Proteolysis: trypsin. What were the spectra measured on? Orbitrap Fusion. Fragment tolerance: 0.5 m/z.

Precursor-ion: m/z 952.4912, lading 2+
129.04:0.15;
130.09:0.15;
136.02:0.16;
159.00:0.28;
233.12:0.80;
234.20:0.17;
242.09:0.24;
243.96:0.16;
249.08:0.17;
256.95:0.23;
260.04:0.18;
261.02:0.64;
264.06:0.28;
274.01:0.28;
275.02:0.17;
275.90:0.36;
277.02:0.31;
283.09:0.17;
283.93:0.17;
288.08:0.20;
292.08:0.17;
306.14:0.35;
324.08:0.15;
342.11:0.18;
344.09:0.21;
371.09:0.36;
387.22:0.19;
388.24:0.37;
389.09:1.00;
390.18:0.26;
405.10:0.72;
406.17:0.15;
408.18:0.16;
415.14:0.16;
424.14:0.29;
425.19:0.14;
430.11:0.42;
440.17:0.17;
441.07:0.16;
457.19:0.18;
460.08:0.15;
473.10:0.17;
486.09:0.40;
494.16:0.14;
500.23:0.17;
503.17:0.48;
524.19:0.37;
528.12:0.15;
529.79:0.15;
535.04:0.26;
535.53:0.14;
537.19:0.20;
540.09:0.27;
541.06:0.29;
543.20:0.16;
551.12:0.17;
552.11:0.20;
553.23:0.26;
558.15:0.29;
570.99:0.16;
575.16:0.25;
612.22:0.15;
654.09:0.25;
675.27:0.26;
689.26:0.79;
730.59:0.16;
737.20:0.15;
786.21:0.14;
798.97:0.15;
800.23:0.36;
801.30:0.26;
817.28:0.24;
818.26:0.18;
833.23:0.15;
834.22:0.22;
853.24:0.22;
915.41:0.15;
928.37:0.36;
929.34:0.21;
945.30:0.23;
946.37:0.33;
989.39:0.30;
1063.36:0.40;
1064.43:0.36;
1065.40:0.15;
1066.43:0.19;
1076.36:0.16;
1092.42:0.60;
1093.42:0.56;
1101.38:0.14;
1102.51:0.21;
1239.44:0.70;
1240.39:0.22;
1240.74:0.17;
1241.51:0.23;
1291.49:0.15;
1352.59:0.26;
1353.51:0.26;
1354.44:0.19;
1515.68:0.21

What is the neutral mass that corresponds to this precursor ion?
1902.968 Da [(m/z − 1.00728) × 2].

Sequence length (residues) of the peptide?
Peptide length = 14 residues.

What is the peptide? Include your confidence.
FLQYLFFQQWDQLK (confidence 99%)

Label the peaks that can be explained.
129.04 -> y1-H2O, 136.02 -> imm(Y), 159.00 -> imm(W), 233.12 -> a2, 242.09 -> y2-H2O, 260.04 -> y2, 261.02 -> b2, 371.09 -> b3-H2O, 388.24 -> y3, 389.09 -> b3, 390.18 -> b3 M+1, 473.10 -> y7++, 503.17 -> y4, 524.19 -> a4, 552.11 -> b4, 689.26 -> y5, 817.28 -> y6, 928.37 -> y7-NH3, 929.34 -> y7-NH3 M+1, 945.30 -> y7, 1092.42 -> y8, 1239.44 -> y9, 1240.39 -> y9 M+1, 1352.59 -> y10, 1353.51 -> y10 M+1, 1515.68 -> y11

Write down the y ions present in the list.
y2, y3, y4, y5, y6, y7, y8, y9, y10 and y11.

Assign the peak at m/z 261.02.
At m/z 261.02 the ion is b2, which denotes the first 2 residues (FL), charge 1+.